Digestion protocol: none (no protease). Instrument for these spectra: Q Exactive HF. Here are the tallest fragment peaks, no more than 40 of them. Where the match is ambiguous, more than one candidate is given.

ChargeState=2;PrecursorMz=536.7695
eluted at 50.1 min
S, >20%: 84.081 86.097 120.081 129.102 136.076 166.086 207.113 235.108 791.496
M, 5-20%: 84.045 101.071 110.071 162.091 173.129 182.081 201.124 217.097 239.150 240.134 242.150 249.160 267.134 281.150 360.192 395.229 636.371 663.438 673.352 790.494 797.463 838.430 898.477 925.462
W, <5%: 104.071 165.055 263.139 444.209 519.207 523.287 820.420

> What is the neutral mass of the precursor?
1071.524 Da = 2 × (m/z − 1.00728).

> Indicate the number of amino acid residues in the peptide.
9 residues.

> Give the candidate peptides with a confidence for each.
1. FSSDLQKTF, 0.99

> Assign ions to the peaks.
84.045 is imm(Q-NH3), 84.081 is imm(K-NH3), 86.097 is imm(L/I), 101.071 is imm(Q), 120.081 is imm(F), 166.086 is y1, 207.113 is a2, 217.097 is b2-H2O, 235.108 is b2, 242.150 is LQ internal, 267.134 is y2, 395.229 is y3, 444.209 is SDLQ internal, 523.287 is y4, 636.371 is y5, 820.420 is y7-H2O, 838.430 is y7, 925.462 is y8

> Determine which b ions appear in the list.
b2.

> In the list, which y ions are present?
y1, y2, y3, y4, y5, y7 and y8.